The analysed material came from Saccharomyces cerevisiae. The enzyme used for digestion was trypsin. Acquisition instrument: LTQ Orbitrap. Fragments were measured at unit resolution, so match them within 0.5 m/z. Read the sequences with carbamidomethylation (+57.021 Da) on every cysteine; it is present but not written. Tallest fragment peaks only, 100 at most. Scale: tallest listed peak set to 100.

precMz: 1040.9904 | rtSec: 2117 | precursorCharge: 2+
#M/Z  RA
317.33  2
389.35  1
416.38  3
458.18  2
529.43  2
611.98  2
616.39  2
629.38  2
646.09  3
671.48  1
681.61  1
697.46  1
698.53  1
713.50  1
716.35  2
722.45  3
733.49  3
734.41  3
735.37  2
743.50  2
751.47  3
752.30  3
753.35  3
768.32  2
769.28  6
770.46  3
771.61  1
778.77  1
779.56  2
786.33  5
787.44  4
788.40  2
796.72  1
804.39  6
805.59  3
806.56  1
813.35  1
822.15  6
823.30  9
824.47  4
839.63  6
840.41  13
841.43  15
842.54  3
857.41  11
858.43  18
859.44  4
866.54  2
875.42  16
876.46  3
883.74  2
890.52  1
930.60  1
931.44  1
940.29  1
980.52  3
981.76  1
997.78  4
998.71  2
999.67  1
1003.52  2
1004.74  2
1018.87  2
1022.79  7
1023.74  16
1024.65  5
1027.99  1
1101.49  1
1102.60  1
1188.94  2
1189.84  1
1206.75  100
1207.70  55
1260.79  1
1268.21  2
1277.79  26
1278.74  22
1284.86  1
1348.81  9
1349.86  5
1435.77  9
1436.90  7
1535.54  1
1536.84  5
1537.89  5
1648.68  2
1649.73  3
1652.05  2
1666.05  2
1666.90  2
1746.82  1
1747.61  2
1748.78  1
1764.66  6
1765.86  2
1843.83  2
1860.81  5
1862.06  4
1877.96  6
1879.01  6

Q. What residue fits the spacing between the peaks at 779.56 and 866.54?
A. Gap 86.98: serine (S), residue mass 87.03.

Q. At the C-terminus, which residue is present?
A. Lysine, symbol K.

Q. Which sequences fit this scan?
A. {"SNNNDTSAAPENSSYIVIGK": 0.99}

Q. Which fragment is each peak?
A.
y3	317.33
y4	416.38
y5	529.43
b7	733.49
y7	779.56
b8-H2O	786.33
b8	804.39
b8 13C	805.59
b9-H2O	857.41
b9-NH3	858.43
b9-NH3 13C	859.44
y8	866.54
b9	875.42
b9 13C	876.46
y17²⁺	883.74
y9	980.52
y19²⁺	997.78
b11	1101.49
y11	1206.75
y11 13C	1207.70
y12	1277.79
y12 13C	1278.74
y13	1348.81
y13 13C	1349.86
y14	1435.77
y14 13C	1436.90
y15	1536.84
y15 13C	1537.89
b18-NH3	1860.81
y18-H2O	1862.06
b18	1877.96
b18 13C	1879.01

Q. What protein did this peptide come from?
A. Ubiquitin carboxyl-terminal hydrolase 10 (UBP10, P53874), residues 30 to 49.